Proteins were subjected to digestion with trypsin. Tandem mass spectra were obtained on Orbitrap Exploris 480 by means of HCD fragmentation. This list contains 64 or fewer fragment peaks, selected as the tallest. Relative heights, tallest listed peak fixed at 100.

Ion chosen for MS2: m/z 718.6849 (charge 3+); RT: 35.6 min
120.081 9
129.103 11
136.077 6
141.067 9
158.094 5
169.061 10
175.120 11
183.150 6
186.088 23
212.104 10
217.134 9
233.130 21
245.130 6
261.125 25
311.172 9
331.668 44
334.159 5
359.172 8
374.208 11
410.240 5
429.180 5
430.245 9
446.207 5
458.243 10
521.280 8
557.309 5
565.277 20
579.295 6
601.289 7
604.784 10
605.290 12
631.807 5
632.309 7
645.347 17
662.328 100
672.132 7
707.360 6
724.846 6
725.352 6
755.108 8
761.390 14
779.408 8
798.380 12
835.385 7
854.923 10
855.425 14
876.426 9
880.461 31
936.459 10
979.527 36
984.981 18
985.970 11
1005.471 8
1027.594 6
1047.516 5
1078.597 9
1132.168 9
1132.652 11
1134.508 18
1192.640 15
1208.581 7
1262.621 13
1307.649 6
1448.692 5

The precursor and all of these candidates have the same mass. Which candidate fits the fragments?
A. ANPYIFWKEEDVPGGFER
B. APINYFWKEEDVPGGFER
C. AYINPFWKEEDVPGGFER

Best fit: A
A count of matched b and y ions gives 18 for A, 13 for B and 13 for C.

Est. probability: 99%
Interpreted peaks:
mz,ion
175.120,y1
565.277,y5
662.328,y6
331.668,y6 2+
761.390,y7
876.426,y8
1005.471,y9
1134.508,y10
1262.621,y11
631.807,y11 2+
1448.692,y12
724.846,y12 2+
798.380,y13 2+
854.923,y14 2+
936.459,y15 2+
984.981,y16 2+
186.088,b2
446.207,b4
169.061,b2-NH3
429.180,b4-NH3
158.094,a2
212.104,int NP
233.130,int PY-CO
261.125,int PY
311.172,int VPGG
334.159,int FW
374.208,int PYI
521.280,int PYIF
707.360,int PYIFW
120.081,F immonium
136.077,Y immonium
632.309,y11 2+ isotope
725.352,y12 2+ isotope
855.425,y14 2+ isotope
Probably mixed in: FPNVVTSLQFER (2+, m/z 718.88): b2 245.130, b3 359.172, b4 458.243, b5 557.309, y4 579.295, y6 779.408, y7 880.461, y8 979.527, y9 1078.597, y10 1192.640